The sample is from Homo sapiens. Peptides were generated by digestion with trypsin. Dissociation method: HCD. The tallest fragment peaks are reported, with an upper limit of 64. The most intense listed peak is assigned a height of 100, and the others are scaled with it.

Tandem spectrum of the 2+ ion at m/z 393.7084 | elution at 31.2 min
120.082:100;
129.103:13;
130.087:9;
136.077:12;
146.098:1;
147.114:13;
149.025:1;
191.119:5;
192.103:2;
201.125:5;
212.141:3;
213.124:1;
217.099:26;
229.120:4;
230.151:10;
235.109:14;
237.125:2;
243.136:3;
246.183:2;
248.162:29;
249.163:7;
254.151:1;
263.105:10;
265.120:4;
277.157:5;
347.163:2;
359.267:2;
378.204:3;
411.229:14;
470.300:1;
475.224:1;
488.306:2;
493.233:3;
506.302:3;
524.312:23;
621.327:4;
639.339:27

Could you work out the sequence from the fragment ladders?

The 2+ precursor at m/z 393.7084 corresponds to a neutral mass of 785.402 Da.

y-ion series, C-terminus onward, starting at 19.018 (water plus a proton):
y1 147.114: +128.096 = K
y2 248.162: +101.048 = T
y3 411.229: +163.067 = Y
y4 524.312: +113.083 = L/I
y5 639.339: +115.027 = D
The gap from the last y ion to the whole peptide (MH+) is 147.07, which corresponds to F

The matched peptide is FDLYTK, calculated mass 785.396 Da. The ladders do not distinguish L from I.

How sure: very high, 99%
Peak identities: 147.114 y1 | 248.162 y2 | 411.229 y3 | 524.312 y4 | 639.339 y5 | 263.105 b2 | 129.103 y1-H2O | 130.087 y1-NH3 | 230.151 y2-H2O | 506.302 y4-H2O | 621.327 y5-H2O | 235.109 a2 | 201.125 int DL-CO | 229.120 int DL | 237.125 int YT-CO | 249.163 int LY-CO | 265.120 int YT | 277.157 int LY | 378.204 int LYT | 493.233 int DLYT | 120.082 F immonium | 136.077 Y immonium